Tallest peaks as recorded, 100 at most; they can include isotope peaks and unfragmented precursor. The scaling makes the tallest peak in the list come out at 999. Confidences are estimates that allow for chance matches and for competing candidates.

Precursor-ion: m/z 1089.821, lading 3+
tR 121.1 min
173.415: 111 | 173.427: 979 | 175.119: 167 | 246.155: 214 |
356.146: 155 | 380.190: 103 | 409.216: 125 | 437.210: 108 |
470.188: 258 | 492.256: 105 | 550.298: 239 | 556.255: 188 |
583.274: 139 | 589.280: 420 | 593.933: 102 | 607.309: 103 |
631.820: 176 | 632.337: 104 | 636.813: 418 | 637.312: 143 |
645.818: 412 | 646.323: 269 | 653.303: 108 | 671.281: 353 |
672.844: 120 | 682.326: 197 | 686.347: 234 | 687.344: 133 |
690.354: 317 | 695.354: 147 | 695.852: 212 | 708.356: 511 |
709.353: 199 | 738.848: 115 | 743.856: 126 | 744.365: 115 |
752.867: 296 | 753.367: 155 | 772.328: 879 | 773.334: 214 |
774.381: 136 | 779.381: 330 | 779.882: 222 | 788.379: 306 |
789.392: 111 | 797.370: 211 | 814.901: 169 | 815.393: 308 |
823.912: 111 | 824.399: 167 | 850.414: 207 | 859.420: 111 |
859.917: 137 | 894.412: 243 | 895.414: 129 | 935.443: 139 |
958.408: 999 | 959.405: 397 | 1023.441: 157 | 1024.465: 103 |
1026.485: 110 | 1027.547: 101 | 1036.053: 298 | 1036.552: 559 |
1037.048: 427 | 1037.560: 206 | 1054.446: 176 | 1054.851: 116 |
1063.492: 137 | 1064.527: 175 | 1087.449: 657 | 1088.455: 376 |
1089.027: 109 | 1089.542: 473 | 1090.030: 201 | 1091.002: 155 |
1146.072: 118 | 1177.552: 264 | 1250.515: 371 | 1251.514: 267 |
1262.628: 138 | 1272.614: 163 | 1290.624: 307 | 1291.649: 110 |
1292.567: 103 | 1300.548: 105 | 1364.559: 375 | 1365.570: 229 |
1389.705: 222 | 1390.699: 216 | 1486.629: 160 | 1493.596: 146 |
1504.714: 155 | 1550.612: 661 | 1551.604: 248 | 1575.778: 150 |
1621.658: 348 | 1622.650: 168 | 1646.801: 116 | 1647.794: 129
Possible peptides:
* ELHGIGTPEENLVDAAAGENYEWTDM(ox)YAR (prob. 0.99)
Backbone bonds with an ion: 24 of 28
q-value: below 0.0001
Protein's organism: Enterocloster citroniae
Observed mass: 3266.441 Da
Peak annotations:
  175.119 y1
  246.155 y2
  356.146 internal PEE
  380.190 b3
  409.216 y3
  437.210 b4
  470.188 internal PEEN
  492.256 y4-CH4SO
  550.298 b5
  556.255 y4
  583.274 internal PEENL
  589.280 b11++
  607.309 b6
  636.813 b12-H2O++
  637.312 b12-H2O++ isotope
  645.818 b12++
  646.323 b12++ isotope
  671.281 y5
  686.347 b13-H2O++
  690.354 b7-H2O
  695.354 b13++
  695.852 b13++ isotope
  708.356 b7
  709.353 b7 isotope
  743.856 b14-H2O++
  752.867 b14++
  753.367 b14++ isotope
  772.328 y6
  773.334 y6 isotope
  779.381 b15-H2O++
  779.882 b15-H2O++ isotope
  788.379 b15++
  814.901 b16-H2O++
  815.393 b16-NH3++
  823.912 b16++
  850.414 b17-H2O++
  859.420 b17++
  859.917 b17++ isotope
  894.412 y7-CH4SO
  895.414 y7-CH4SO isotope
  958.408 y7
  959.405 y7 isotope
  1063.492 b10
  1087.449 y8
  1088.455 y8 isotope
  1177.552 b11
  1250.515 y9
  1251.514 y9 isotope
  1262.628 a12
  1272.614 b12-H2O
  1290.624 b12
  1300.548 y10-CH4SO
  1364.559 y10
  1365.570 y10 isotope
  1389.705 b13
  1390.699 b13 isotope
  1486.629 y12-CH4SO
  1493.596 y11
  1504.714 b14
  1550.612 y12
  1551.604 y12 isotope
  1575.778 b15
  1621.658 y13
  1622.650 y13 isotope
  1646.801 b16
  1647.794 b16 isotope

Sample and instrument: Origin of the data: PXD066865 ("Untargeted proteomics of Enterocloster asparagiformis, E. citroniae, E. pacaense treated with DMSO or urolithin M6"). The sample: material: cell lysate; treatment: vehicle (DMSO); time: 4 h. Digestion was done with trypsin. Measurements were performed with Orbitrap Fusion as the instrument.